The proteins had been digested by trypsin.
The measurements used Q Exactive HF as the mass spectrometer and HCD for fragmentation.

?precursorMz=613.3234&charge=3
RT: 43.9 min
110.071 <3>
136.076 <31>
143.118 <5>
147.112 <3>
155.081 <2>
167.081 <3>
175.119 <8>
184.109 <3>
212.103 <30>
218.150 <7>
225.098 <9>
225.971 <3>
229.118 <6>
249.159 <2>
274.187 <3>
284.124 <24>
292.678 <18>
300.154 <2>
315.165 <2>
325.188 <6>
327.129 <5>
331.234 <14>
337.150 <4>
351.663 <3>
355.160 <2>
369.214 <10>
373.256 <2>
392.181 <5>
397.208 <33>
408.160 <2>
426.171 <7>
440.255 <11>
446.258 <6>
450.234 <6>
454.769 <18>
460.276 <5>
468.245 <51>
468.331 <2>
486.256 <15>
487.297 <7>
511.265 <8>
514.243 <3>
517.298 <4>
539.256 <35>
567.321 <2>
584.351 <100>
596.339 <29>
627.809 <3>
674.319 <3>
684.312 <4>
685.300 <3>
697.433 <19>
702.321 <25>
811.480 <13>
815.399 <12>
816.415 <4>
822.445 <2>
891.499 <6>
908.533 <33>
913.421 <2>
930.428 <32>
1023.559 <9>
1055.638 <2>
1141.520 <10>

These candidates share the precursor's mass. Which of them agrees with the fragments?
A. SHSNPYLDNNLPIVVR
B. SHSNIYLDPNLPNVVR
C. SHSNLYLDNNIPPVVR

Answer: B
b and y ions with a match: 5 for A, 21 for B and 13 for C.

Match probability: 0.99
Fragment matches:
- H immonium, 110.071
- Y immonium, 136.076
- y1, 175.119
- int PN-CO, 184.109
- int PN, 212.103
- b2, 225.098
- int LD, 229.118
- y2, 274.187
- y5++, 292.678
- int SNI, 315.165
- int PNL, 325.188
- int DPN, 327.129
- b6++, 351.663
- y3, 373.256
- int YLD, 392.181
- b4-H2O, 408.160
- b4, 426.171
- y8-NH3++, 446.258
- y8++, 454.769
- y4, 487.297
- a5, 511.265
- b9++, 514.243
- b5, 539.256
- y5-NH3, 567.321
- y5, 584.351
- b11++, 627.809
- b6-H2O, 684.312
- b6-NH3, 685.300
- y6, 697.433
- b6, 702.321
- y7, 811.480
- b7, 815.399
- y8-NH3, 891.499
- y8, 908.533
- b8, 930.428
- y9, 1023.559
- b10, 1141.520